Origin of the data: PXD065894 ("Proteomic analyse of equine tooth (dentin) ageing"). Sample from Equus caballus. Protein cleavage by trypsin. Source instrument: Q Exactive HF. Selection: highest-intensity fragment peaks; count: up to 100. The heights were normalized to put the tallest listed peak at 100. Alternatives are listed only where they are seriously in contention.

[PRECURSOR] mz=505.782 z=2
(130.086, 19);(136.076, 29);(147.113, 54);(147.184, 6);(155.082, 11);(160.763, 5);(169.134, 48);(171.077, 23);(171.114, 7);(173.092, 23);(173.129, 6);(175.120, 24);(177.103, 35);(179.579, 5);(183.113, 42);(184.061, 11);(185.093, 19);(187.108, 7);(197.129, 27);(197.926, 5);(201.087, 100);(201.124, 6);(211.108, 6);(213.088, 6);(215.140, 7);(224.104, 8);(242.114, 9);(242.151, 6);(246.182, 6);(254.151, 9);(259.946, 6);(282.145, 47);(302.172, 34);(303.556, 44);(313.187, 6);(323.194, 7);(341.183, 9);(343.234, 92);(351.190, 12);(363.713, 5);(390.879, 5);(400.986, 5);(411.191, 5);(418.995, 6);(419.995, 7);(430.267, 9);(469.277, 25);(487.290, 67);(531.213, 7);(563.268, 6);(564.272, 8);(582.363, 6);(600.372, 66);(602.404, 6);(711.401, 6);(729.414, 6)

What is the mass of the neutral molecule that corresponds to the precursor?
In daltons, 1009.549, from (m/z − 1.00728) × 2.

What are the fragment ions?
AE internal 201.087 | y3 343.234 | y5 487.290 | y6 600.372 | y1 147.113 | PV-CO internal 169.134 | b3 282.145 | a2 183.113 | PV internal 197.129 | y5-H2O 469.277 | AE-CO internal 173.092 | y1-NH3 130.086 | SP internal 185.093 | a3 254.151 | GSP internal 242.114 | GSPV internal 341.183 | y4 430.267 | GSP-H2O internal 224.104 | b6-NH3 564.272 | VA internal 171.114 | y7 729.414 | y2 246.182 | b2 211.108 | y6-H2O 582.363 | y7-H2O 711.401 | b4 411.191

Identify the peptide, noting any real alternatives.
[Gln->pyro-Glu]-QVAELGSPVK (99%)

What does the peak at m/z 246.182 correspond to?
m/z 246.182 is y2: the last 2 residues (VK), charge 1+.